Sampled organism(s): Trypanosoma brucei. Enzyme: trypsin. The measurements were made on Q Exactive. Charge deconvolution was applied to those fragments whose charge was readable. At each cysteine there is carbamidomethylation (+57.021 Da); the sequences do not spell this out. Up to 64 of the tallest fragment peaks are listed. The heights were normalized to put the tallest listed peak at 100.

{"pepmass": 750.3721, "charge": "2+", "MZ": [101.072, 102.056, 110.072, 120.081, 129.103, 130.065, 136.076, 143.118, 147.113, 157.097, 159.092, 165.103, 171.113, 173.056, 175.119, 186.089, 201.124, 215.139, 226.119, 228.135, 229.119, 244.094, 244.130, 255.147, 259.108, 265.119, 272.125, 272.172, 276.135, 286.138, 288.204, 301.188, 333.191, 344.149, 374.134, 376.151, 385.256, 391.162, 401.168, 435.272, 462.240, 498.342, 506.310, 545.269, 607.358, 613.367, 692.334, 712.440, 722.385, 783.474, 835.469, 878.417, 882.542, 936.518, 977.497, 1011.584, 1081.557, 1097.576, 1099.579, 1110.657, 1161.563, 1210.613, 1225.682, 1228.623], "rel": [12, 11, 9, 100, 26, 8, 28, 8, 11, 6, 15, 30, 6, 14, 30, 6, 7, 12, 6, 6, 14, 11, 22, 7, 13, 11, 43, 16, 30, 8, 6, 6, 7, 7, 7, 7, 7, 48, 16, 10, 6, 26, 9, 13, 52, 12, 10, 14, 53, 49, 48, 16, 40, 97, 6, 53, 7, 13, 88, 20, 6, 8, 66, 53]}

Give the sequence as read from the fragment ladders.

The neutral mass is 1498.730 Da for the 2+ precursor at m/z 750.3721.

The y ions, taken from the C-terminus, build up from water plus a proton (19.018):
y1 175.119: +156.101 = R
y2 288.204: +113.085 = L/I
y3 435.272: +147.068 = F
y4 506.310: +71.038 = A
y5 607.358: +101.048 = T
y6 722.385: +115.027 = D
y7 835.469: +113.084 = L/I
y8 936.518: +101.049 = T
y9 1099.579: +163.061 = Y
y10 1228.623: +129.044 = E
Step from the final y ion to the whole peptide (MH+): 271.11 = maybe D + R; order not shown

For the b series, read from the N-terminus and start from a proton (1.007):
b2 173.056: +172.049 = maybe D + G; order not shown
b3 272.125: +99.069 = V
b4 401.168: +129.043 = E

Result: [172.049]VEYTLDTAFLR, incomplete where a mass is shown. L = Leu or Ile.

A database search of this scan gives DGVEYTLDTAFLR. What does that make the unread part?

The gap of 172.049 is DG, calculated 172.048.
The peptide's calculated mass is 1498.730 Da.

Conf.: very strong
Assignments:
m/z 175.12: y1
m/z 288.20: y2
m/z 435.27: y3
m/z 506.31: y4
m/z 607.36: y5
m/z 722.39: y6
m/z 835.47: y7
m/z 936.52: y8
m/z 1099.58: y9
m/z 1228.62: y10
m/z 173.06: b2
m/z 272.13: b3
m/z 401.17: b4
m/z 1210.61: y10-H2O
m/z 244.13: a3
m/z 129.10: GV-CO internal
m/z 157.10: GV internal
m/z 201.12: VE-CO internal
m/z 215.14: TL internal
m/z 229.12: VE internal
m/z 265.12: YT internal
m/z 286.14: GVE internal
m/z 102.06: imm E
m/z 120.08: imm F
m/z 136.08: imm Y